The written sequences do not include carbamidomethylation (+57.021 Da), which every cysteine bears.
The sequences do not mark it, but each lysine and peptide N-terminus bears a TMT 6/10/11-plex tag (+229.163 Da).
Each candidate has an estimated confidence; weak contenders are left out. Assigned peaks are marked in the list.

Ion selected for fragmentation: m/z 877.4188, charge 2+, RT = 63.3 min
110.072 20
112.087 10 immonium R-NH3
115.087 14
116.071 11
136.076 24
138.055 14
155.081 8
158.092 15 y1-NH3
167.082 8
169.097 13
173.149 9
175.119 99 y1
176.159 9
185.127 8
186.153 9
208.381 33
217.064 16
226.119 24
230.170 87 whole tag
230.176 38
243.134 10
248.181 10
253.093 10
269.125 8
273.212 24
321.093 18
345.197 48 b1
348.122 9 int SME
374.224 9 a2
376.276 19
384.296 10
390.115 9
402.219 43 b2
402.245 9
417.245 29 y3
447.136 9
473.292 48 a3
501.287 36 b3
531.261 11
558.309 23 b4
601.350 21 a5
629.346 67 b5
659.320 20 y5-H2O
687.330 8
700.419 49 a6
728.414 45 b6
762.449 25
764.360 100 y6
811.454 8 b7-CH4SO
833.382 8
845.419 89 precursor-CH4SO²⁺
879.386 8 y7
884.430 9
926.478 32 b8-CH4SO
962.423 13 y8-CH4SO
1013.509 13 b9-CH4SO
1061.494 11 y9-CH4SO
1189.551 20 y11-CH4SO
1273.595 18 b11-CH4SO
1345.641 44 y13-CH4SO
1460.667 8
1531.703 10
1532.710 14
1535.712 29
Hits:
* DGVGAVM(ox)DSMELER, 99%
Error: +0.3 ppm | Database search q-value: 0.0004 | From protein: Elongation factor G, mitochondrial (GFM1, Q96RP9) | Residues: 83-96 | Order taken from the database: S9-E11, L12-E13

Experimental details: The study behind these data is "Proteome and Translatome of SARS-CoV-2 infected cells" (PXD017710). Species: Homo sapiens. Sample details: run type: fraction series; material: cells; fraction: 2. The digestion used trypsin. Instrument: Q Exactive HF (fragmentation by HCD).